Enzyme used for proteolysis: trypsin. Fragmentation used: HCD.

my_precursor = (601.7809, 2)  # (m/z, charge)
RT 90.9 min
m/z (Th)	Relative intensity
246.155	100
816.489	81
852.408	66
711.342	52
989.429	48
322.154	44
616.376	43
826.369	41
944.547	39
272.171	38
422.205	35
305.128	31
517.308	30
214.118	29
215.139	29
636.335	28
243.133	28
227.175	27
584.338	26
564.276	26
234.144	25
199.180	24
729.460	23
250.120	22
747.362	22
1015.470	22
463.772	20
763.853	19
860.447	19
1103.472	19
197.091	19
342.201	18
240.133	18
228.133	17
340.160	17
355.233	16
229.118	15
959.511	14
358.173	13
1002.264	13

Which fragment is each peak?
272.171 = y2+ +PR, 564.276 = y4+ +YE, 711.342 = y5+ +F, 826.369 = y6+ +D, 989.429 = y7+ +Y, 1103.472 = y8+ +N, 214.118 = b2+ +VN, 197.091 = b2-NH3+

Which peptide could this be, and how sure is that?
VNYDFYEPR
Chance of being right: 90%
Probably mixed in: WYSETLGMSK, 2+, precursor 601.28. Ions: 234.144 = y2+, 422.205 = y4+, 636.335 = y6+, 852.408 = y8+, 1015.470 = y9+